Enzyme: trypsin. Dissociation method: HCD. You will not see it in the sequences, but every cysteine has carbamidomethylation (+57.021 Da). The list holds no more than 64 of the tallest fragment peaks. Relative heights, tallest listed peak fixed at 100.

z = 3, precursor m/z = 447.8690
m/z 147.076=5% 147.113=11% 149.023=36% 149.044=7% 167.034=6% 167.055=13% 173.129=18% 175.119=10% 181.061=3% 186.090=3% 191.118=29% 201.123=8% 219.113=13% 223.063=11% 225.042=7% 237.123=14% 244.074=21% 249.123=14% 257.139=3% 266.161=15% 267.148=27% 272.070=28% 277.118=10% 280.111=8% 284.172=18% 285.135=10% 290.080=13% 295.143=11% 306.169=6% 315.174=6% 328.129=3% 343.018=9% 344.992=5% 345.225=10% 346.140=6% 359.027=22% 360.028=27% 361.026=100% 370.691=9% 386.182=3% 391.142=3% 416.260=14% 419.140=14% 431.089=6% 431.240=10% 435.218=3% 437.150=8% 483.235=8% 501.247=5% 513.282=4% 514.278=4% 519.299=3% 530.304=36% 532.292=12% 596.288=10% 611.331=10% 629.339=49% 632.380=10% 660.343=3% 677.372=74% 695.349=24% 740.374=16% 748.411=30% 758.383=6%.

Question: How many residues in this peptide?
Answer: 10 residues long.

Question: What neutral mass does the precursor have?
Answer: Take the m/z, subtract 1.00728, multiply what remains by 3, and you get 1340.585 Da.

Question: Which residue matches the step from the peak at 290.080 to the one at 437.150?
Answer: Here the gap is 147.070, a match for phenylalanine (F) with its residue mass of 147.068.

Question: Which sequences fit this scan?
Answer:
#1 ECFFEPTFHK | 99%

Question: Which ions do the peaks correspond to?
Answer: y1 147.113; y2-H2O 266.161; y2-NH3 267.148; b2-H2O 272.070; y2 284.172; b2 290.080; y5-H2O²⁺ 306.169; y5²⁺ 315.174; y6-H2O²⁺ 370.691; int(TFH) 386.182; b3-H2O 419.140; y3 431.240; b3 437.150; int(PTFH) 483.235; y4-H2O 514.278; y4 532.292; y5-H2O 611.331; y5 629.339; y6-H2O 740.374; y6 758.383

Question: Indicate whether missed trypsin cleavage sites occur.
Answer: No.